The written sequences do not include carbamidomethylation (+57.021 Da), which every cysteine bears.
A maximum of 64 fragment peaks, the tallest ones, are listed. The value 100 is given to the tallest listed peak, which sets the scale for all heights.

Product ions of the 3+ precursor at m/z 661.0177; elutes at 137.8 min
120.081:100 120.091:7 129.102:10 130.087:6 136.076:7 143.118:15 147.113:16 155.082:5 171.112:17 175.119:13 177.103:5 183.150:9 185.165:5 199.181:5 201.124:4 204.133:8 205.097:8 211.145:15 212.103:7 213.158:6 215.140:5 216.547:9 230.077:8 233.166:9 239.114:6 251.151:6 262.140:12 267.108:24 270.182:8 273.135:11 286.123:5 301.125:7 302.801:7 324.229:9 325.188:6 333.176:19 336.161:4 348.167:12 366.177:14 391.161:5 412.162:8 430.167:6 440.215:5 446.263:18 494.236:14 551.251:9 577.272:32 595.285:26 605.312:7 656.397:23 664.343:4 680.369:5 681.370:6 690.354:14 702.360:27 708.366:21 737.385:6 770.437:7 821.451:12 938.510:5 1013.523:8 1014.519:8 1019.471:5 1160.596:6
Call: HEVQTLLFGADNPLIADK (99%)
Formula: C89H141N23O28
Precursor mass error: -0.2 ppm
Backbone bonds with an ion: 13 of 17
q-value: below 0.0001
Protein: Aminotransferase (tyrB, B4EYI8)
Location: 77-94
Measured neutral mass: 1980.031 Da
Order not shown by the fragments: H1-E2, G9-D11, P13-L14
What each peak is:
- imm F, 120.081
- b(5)-H2O, 577.272
- b(5), 595.285
- b(2), 267.108
- y(6), 656.397
- b(6), 708.366
- y(3), 333.176
- y(4), 446.263
- y(1), 147.113
- internal-PL, 211.145
- b(4), 494.236
- b(6)-H2O, 690.354
- b(3), 366.177
- b(7), 821.451
- y(2), 262.140
- b(3)-H2O, 348.167
- y(1)-H2O, 129.102
- internal-PL-CO, 183.150
- internal-PLI, 324.229
- y(10) isotope, 1014.519
- internal-FG, 205.097
- internal-DN, 230.077
- y(10), 1013.523
- y(7), 770.437
- internal-NP, 212.103
- y(1)-NH3, 130.087
- y(11), 1160.596
- a(2), 239.114
- internal-NPL, 325.188
- internal-TL, 215.140
- internal-DNPL, 440.215
- a(6), 680.369
- internal-FGAD, 391.161
- internal-FG-CO, 177.103

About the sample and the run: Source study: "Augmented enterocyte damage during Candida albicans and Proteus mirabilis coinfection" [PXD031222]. Organisms in this study: Candida albicans and Proteus mirabilis HI4320. The study asks why coinfection of enterocytes with Candida albicans and Proteus mirabilis causes more host cell damage than either microbe alone. For proteomics, P. mirabilis was grown in plain cell culture medium (KBM) or in Candida-conditioned KBM (CCM) for 5 h. Bacterial pellets (proteome) and supernatants (secretome) were analysed to compare hemolysin HpmA abundance. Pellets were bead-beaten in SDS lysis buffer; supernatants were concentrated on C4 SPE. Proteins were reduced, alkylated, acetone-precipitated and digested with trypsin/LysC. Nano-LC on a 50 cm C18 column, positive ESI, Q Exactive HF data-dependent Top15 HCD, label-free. Conditions of this sample: strain: HI4320; medium: KBM cell culture medium; treatment: none (unconditioned medium); time: 5 h. enzyme=trypsin. Source instrument: Q Exactive HF.